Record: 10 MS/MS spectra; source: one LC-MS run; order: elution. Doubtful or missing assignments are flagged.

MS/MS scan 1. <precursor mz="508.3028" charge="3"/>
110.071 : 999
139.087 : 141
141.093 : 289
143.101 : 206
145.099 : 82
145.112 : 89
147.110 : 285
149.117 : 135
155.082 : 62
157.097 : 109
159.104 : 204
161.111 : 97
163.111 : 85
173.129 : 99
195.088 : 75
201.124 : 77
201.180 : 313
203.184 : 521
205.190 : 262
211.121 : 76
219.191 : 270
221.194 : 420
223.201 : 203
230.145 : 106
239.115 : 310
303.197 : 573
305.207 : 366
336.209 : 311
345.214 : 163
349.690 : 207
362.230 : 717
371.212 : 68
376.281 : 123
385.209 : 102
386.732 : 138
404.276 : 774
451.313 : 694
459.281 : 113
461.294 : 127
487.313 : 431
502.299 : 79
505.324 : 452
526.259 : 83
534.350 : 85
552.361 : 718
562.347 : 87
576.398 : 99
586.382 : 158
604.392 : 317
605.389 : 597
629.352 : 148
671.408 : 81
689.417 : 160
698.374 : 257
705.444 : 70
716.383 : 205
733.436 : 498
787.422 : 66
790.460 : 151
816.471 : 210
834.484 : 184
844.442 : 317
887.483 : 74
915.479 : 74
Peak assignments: 451.31 (y1 +K[iTRAQ8plex]), 552.36 (y2 +T), 689.42 (y3 +H), 345.21 (y3++), 790.46 (y4 +T), 404.28 (b1 +[iTRAQ8plex]-V), 505.32 (b2 +T), 604.39 (b3 +V), 733.44 (b4 +E), 834.48 (b5 +T), 534.35 (y2-H2O), 671.41 (y3-H2O), 336.21 (y3-H2O++), 386.73 (y4-H2O++), 487.31 (b2-H2O), 586.38 (b3-H2O), 816.47 (b5-H2O), 376.28 (a1), 576.40 (a3), 502.30 (prec-H2O+++), 110.07 (imm H), 305.21 (cleaved tag)
What it could be: {"[iTRAQ8plex]-VTVETHTK[iTRAQ8plex]": "99%"}
Chemical formula: C53[13C]14H115N17[15N]2O20
Calculated mass: 1521.8976 Da

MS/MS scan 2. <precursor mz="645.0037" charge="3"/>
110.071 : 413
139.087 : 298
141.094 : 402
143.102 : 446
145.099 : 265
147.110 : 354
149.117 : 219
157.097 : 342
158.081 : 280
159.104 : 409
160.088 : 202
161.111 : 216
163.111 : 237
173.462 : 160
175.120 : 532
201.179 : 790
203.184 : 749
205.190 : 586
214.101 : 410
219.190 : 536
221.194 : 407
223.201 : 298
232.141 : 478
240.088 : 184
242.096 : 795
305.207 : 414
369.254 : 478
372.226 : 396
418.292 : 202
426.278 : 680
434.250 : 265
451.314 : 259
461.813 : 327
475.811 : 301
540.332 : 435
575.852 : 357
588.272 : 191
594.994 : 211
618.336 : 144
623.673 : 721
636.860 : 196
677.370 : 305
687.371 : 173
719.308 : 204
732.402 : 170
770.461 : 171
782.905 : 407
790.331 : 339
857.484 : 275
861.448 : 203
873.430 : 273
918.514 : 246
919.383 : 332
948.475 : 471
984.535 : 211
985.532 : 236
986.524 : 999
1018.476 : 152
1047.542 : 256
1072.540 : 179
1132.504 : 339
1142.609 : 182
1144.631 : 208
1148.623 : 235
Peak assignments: 175.12 (y1 +R), 232.14 (y2 +G), 369.25 (b1++ +[iTRAQ8plex]-K[iTRAQ8plex]), 426.28 (b2++ +N), 475.81 (b3++ +V), 540.33 (b4++ +E), 575.85 (b5++ +A), 719.31 (y7-CH4SO), 919.38 (y9-CH4SO), 623.67 (prec-CH4SO+++), 305.21 (cleaved tag)
What it could be: {"[iTRAQ8plex]-K[iTRAQ8plex]NVEAM[Oxidation]SGMEGR": "75%", "[iTRAQ8plex]-K[iTRAQ8plex]NVEAMSGM[Oxidation]EGR": "15%"}

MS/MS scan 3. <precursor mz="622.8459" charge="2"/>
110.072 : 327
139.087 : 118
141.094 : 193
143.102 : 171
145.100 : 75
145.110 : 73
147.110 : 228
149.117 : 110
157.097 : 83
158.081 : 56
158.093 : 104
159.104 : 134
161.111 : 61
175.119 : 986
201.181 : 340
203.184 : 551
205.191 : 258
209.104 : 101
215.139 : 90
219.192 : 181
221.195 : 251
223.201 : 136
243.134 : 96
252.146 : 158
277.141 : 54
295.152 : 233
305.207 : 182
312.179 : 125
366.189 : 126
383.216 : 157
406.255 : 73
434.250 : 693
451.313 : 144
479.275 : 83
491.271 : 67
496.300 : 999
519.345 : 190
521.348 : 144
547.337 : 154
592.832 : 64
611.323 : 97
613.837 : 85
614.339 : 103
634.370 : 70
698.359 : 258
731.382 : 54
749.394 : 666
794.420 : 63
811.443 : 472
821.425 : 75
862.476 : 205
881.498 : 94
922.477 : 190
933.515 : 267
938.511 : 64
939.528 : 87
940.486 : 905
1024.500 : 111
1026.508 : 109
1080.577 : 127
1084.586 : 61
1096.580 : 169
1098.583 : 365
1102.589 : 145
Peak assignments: 175.12 (y1 +R), 312.18 (y2 +H), 383.22 (y3 +A), 496.30 (y4 +I), 611.32 (y5 +D), 698.36 (y6 +S), 811.44 (y7 +L), 434.25 (b1 +[iTRAQ8plex]-E), 547.34 (b2 +L), 634.37 (b3 +S), 749.39 (b4 +D), 862.48 (b5 +I), 933.52 (b6 +A), 158.09 (y1-NH3), 295.15 (y2-NH3), 366.19 (y3-NH3), 479.28 (y4-NH3), 794.42 (y7-NH3), 731.38 (b4-H2O), 406.26 (a1), 519.35 (a2), 613.84 (prec-H2O++), 614.34 (prec-NH3++), 209.10 (int AH), 110.07 (imm H)
What it could be: {"[iTRAQ8plex]-ELSDIAHR": "99%"}
Chemical formula: C46[13C]7H89N16[15N]O17
Calculated mass: 1243.6828 Da

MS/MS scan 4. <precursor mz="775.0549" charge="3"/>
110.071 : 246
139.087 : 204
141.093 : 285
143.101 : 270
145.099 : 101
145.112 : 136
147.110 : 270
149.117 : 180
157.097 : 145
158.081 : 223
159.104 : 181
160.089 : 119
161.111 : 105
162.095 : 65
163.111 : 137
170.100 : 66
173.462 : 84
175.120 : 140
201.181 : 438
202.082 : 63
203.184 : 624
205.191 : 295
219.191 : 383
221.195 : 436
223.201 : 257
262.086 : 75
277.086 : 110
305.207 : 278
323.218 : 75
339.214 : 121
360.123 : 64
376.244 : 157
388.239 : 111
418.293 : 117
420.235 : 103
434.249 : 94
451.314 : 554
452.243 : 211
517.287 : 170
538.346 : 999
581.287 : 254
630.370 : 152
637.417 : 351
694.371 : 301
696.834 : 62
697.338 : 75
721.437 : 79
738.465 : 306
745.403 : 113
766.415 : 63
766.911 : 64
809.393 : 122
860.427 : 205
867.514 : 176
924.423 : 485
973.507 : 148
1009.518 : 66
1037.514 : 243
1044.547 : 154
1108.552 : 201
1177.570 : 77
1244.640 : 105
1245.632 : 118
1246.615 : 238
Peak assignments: 451.31 (y1 +K[iTRAQ8plex]), 538.35 (y2 +S), 637.42 (y3 +V), 738.47 (y4 +T), 867.51 (y5 +E), 434.25 (y5++), 452.24 (b1 +[iTRAQ8plex]-M[Oxidation]), 581.29 (b2 +E), 694.37 (b3 +I), 809.39 (b4 +D), 924.42 (b5 +D), 1037.51 (b6 +L), 1108.55 (b7 +A), 721.44 (y4-NH3), 517.29 (b2-CH4SO), 630.37 (b3-CH4SO), 745.40 (b4-CH4SO), 860.43 (b5-CH4SO), 973.51 (b6-CH4SO), 1044.55 (b7-CH4SO), 1177.57 (b8-H2O), 1009.52 (a6)
What it could be: {"[iTRAQ8plex]-M[Oxidation]EIDDLASNM[Oxidation]ETVSK[iTRAQ8plex]": "99%"}
Chemical formula: C82[13C]14H163N23[15N]2O36S2
Calculated mass: 2322.1544 Da

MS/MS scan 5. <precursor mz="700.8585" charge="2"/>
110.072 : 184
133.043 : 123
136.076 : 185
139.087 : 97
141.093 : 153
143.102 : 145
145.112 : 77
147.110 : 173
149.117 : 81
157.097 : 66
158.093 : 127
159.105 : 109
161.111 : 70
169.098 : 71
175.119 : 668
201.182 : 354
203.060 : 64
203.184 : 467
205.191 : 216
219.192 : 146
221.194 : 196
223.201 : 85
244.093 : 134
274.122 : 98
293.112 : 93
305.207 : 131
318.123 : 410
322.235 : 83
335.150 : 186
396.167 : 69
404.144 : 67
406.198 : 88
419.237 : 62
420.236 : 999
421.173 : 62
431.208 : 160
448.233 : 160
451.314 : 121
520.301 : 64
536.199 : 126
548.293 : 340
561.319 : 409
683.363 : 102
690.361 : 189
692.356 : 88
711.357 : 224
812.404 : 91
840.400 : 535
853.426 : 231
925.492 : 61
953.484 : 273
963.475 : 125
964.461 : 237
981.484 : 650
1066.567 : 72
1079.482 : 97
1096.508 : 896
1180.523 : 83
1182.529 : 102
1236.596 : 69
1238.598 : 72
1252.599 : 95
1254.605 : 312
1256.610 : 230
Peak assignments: 175.12 (y1 +R), 335.15 (y2 +C[Carbamidomethyl]), 448.23 (y3 +L), 561.32 (y4 +L), 690.36 (y5 +E), 853.43 (y6 +Y), 981.48 (y7 +Q), 420.24 (b1 +[iTRAQ8plex]-D), 548.29 (b2 +Q), 711.36 (b3 +Y), 840.40 (b4 +E), 953.48 (b5 +L), 1066.57 (b6 +L), 158.09 (y1-NH3), 318.12 (y2-NH3), 431.21 (y3-NH3), 963.48 (y7-H2O), 964.46 (y7-NH3), 520.30 (a2), 683.36 (a3), 812.40 (a4), 925.49 (a5), 692.36 (prec-NH3++), 274.12 (int LC[Carbamidomethyl]), 293.11 (int YE), 406.20 (int YEL), 421.17 (int QYE), 133.04 (imm C(cam)), 136.08 (imm Y)
What it could be: {"[iTRAQ8plex]-DQYELLC[Carbamidomethyl]R": "99%"}
Chemical formula: C53[13C]7H97N16[15N]O19S
Calculated mass: 1399.7073 Da

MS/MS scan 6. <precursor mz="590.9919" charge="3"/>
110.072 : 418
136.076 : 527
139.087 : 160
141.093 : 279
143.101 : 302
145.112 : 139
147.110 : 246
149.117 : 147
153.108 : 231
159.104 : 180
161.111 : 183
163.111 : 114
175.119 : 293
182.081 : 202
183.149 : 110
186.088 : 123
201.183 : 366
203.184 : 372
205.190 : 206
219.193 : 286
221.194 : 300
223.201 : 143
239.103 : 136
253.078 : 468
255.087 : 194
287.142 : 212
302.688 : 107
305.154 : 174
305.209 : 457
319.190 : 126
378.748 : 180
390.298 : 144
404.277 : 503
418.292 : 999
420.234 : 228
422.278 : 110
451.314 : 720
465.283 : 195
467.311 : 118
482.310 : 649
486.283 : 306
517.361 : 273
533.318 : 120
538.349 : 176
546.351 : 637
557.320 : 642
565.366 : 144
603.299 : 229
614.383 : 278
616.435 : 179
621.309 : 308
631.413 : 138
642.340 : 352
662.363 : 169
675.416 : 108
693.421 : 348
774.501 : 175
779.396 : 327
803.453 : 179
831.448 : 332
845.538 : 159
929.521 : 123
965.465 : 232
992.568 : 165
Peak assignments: 175.12 (y1 +R), 482.31 (y4 +PPL), 642.34 (y5 +C[Carbamidomethyl]), 779.40 (y6 +H), 965.47 (y8 +AD), 418.29 (b1 +[iTRAQ8plex]-L), 546.35 (b2 +Q), 693.42 (b3 +F), 992.57 (b6 +IAD), 465.28 (y4-NH3), 675.42 (b3-H2O), 390.30 (a1), 110.07 (imm H)
What it could be: {"[iTRAQ8plex]-LQFIADHC[Carbamidomethyl]PPLR": "99%"}
Chemical formula: C73[13C]7H127N22[15N]O20S
Calculated mass: 1769.9554 Da

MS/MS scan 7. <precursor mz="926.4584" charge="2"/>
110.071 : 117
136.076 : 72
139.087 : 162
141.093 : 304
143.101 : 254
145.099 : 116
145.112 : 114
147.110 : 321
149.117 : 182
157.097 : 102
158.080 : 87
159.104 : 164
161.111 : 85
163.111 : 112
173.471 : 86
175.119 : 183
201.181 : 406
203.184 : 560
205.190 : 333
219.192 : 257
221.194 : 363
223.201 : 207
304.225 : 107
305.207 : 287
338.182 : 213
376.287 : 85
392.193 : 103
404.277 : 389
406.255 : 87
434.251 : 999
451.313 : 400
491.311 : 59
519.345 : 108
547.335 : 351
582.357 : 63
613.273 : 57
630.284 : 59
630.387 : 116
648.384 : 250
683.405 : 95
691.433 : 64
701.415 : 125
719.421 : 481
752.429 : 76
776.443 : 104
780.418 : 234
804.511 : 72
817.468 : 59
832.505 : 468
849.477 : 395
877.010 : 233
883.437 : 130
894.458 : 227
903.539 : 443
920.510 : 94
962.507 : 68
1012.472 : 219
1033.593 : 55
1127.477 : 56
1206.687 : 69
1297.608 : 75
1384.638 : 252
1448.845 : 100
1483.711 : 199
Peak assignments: 175.12 (y1 +R), 338.18 (y2 +Y), 630.28 (y4 +YE), 404.28 (b1 +[iTRAQ8plex]-V), 491.31 (b2 +S), 776.44 (b5 +GLD), 962.51 (b7 +EG), 1012.47 (y8-CH4SO), 1297.61 (y11-CH4SO), 1384.64 (y12-CH4SO), 376.29 (a1), 894.46 (prec-CH4SO++), 136.08 (imm Y)
What it could be: {"[iTRAQ8plex]-VSGLDEGLM[Oxidation]YEYR": "90%"}
Chemical formula: C74[13C]7H126N19[15N]O27S
Calculated mass: 1850.9027 Da

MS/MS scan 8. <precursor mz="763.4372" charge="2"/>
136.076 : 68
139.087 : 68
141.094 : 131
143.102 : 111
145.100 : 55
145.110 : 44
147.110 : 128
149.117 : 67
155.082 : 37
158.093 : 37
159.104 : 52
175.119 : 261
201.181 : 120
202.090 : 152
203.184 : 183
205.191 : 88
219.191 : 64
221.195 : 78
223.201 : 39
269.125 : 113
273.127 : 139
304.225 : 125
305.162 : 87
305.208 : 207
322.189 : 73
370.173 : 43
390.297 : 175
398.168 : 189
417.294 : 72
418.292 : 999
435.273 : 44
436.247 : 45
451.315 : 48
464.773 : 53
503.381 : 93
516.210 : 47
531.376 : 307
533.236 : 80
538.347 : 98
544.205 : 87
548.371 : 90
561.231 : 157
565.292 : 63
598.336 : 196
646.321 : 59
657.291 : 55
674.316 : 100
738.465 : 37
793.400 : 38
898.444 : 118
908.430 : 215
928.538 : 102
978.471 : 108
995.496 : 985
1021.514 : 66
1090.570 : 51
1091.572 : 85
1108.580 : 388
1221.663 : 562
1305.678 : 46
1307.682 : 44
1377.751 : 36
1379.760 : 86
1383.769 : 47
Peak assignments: 175.12 (y1 +R), 322.19 (y2 +F), 435.27 (y3 +I), 598.34 (y4 +Y), 898.44 (y7 +GNE), 995.50 (y8 +P), 1108.58 (y9 +L), 531.38 (b2 +[iTRAQ8plex]-LL), 928.54 (b6), 158.09 (y1-NH3), 305.16 (y2-NH3), 978.47 (y8-NH3), 1090.57 (y9-H2O), 503.38 (a2), 155.08 (int PG), 269.13 (int PGN), 398.17 (int PGNE), 561.23 (int PGNEY), 674.32 (int PGNEYI), 136.08 (imm Y)
What it could be: {"[iTRAQ8plex]-LLPGNEYIFR": "99%"}
Chemical formula: C65[13C]7H112N17[15N]O18
Calculated mass: 1524.8607 Da

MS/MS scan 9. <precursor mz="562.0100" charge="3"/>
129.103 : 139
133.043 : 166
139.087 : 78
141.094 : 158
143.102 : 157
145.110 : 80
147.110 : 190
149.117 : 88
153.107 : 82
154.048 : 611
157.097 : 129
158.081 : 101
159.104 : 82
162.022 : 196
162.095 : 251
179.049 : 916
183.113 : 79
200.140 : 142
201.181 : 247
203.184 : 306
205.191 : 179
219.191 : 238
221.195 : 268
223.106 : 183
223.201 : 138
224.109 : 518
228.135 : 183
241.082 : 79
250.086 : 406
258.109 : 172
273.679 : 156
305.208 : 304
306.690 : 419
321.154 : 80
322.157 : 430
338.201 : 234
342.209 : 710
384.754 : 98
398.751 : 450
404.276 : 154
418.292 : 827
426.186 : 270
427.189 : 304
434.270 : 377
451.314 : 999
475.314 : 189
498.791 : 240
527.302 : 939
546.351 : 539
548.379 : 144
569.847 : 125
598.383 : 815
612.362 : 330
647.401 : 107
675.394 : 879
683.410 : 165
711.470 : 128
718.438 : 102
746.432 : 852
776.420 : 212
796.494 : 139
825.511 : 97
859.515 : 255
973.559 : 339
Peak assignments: 451.31 (y1 +K[iTRAQ8plex]), 598.38 (y2 +F), 711.47 (y3 +L), 825.51 (y4 +N), 569.85 (y7++ +EAL), 418.29 (b1 +[iTRAQ8plex]-L), 546.35 (b2 +Q), 675.39 (b3 +E), 746.43 (b4 +A), 859.52 (b5 +L), 973.56 (b6 +N), 647.40 (a3), 718.44 (a4)
What it could be: {"[iTRAQ8plex]-LQEALNLFK[iTRAQ8plex]": "99%"}
Chemical formula: C64[13C]14H130N18[15N]2O20
Calculated mass: 1683.0181 Da

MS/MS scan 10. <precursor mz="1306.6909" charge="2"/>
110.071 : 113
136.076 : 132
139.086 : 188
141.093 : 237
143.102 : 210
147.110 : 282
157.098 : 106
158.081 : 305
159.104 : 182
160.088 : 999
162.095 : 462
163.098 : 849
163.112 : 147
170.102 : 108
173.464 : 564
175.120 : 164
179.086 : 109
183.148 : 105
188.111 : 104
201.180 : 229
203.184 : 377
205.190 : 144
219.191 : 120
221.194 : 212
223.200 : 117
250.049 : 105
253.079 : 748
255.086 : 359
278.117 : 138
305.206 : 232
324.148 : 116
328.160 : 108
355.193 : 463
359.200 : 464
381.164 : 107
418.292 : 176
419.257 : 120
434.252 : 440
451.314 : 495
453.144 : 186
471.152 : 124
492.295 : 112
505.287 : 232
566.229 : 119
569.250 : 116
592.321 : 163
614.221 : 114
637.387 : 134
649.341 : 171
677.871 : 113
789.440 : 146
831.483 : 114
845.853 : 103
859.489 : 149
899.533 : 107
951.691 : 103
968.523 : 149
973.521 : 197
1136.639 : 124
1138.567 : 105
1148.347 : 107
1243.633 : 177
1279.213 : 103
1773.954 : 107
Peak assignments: 451.31 (y1 +K[iTRAQ8plex]), 637.39 (y3 +GE), 434.25 (b1 +[iTRAQ8plex]-E), 505.29 (b2 +A), 592.32 (b3 +S), 649.34 (b4 +G), 859.49 (b6 +PI), 973.52 (b7 +N), 968.52 (y6-CH4SO), 831.48 (a6)
What it could be: {"[iTRAQ8plex]-EASGPINFTVFLTM[Oxidation]FGEK[iTRAQ8plex]": "90%"}
Chemical formula: C106[13C]14H186N26[15N]2O34S
Calculated mass: 2611.3817 Da

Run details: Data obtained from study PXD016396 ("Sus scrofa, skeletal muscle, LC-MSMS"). The sample comes from Sus scrofa domesticus. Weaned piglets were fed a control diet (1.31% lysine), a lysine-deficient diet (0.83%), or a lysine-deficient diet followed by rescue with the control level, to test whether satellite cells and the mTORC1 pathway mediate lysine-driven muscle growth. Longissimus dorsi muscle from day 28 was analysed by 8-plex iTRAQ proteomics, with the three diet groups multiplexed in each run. The sample: run type: fraction series; strain: Duroc x Landrace x Large White crossbred; material: longissimus dorsi skeletal muscle; multiplexed diets: control (1.31% lysine), lysine deficiency (0.83% lysine), lysine rescue, pooled reference; fraction: 10. Protease for the digest: trypsin. Fragment spectra were generated by HCD and measured on Orbitrap Fusion.